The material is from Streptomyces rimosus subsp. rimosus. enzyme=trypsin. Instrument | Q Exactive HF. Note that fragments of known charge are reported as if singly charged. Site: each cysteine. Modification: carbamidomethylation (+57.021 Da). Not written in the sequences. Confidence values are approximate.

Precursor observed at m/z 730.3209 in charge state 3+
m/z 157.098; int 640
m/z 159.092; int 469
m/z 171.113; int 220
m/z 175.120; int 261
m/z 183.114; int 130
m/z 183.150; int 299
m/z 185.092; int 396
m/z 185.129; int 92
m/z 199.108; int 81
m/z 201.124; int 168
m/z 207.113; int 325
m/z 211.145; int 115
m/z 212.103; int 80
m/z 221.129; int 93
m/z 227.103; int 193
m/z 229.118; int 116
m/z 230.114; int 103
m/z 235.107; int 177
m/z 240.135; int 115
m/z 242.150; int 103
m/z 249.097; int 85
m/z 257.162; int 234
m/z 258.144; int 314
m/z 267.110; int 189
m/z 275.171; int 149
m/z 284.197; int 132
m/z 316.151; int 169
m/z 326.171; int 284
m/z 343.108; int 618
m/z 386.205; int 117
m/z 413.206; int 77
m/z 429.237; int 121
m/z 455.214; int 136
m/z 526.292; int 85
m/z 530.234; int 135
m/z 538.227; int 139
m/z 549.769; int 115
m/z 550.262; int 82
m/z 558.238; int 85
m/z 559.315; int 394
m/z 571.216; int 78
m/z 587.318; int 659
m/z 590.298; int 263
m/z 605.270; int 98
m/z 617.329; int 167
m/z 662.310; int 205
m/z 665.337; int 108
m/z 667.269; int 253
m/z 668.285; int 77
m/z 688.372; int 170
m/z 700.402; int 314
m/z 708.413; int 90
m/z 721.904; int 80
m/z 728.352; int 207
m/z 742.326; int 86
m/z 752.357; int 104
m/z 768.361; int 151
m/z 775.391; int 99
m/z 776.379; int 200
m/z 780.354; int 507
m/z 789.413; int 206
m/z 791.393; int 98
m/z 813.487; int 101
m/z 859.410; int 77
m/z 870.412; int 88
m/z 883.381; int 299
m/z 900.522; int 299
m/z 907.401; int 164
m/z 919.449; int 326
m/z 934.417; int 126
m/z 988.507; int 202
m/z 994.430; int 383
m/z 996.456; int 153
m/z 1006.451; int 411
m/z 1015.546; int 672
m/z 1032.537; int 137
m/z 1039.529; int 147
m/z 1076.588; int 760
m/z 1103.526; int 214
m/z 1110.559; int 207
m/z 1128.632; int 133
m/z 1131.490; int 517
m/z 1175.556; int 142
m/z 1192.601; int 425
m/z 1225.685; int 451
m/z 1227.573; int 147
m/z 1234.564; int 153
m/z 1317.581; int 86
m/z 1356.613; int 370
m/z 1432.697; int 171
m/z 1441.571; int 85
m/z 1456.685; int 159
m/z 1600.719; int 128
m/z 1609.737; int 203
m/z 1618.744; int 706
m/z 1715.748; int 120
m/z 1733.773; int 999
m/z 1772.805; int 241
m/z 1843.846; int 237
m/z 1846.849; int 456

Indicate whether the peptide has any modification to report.
Yes, record cyclisation to pyroglutamate on the N-terminus.

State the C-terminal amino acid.
The residue is arginine (R).

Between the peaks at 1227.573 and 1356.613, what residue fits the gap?
The peaks are 129.040 apart, matching glutamate (E) with residue mass 129.043.

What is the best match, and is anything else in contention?
[Gln->pyro-Glu]-QACLDYVEEHWTDMRPR
How sure: 99%

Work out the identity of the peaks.
imm(W) (159.092), y1 (175.120), b3 (343.108), y8++ (549.769), y4 (559.315), b5 (571.216), y11++ (728.352), y6 (775.391), y9 (1227.573), y10 (1356.613), y12 (1618.744), y13-H2O (1715.748), y13 (1733.773), y14 (1846.849)

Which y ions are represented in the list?
y1, y4, y6, y8, y9, y10, y11, y12, y13 and y14.

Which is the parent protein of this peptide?
MbtH-like protein (SRIMR7_26650, A0ABY3Z7K5), residues 45 to 61.